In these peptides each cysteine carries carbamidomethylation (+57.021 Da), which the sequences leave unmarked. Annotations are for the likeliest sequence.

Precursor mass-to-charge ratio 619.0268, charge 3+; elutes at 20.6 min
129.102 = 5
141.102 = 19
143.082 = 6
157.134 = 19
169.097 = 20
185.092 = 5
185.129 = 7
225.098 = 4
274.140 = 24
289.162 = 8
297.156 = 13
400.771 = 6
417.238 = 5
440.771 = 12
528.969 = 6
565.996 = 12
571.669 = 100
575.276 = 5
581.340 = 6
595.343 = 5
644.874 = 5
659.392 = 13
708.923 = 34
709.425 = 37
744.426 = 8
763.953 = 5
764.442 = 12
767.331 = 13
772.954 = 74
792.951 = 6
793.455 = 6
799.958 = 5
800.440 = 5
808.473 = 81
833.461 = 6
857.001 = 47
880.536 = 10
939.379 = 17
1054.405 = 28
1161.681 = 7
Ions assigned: 880.536: y8; 440.771: y8(2+); 1161.681: y11 +PPS; 581.340: y11(2+); 659.392: y12(2+) +R; 708.923: y13(2+) +V; 772.954: y14(2+) +Q; 808.473: y15(2+) +A; 857.001: y16(2+) +P; 571.669: y16(3+); 595.343: y17(3+) +A; 143.082: b2 +AA; 129.102: y1-H2O; 763.953: y14-H2O(2+); 764.442: y14-NH3(2+); 799.958: y15-NH3(2+); 141.102: int. AP-CO; 169.097: int. AP; 185.092: int. PS; 297.156: int. PAQ; 709.425: y13(2+) M+1
Peptide candidates:
- AAPAQVRPPSPGNIRPVK - 0.90
Modified residues: none | Formula: C82H139N27O22 | Precursor mass error: -0.1 ppm | Matched intensity: 73% | Cleavages seen: 8 of 17 | Source protein: Ensconsin (MAP7, Q14244) | Measured neutral mass: 1854.059 Da | Stretches of unproven order: P8-S10, P11-K18

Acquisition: Derived from Homo sapiens. The experiment used HCD for fragmentation.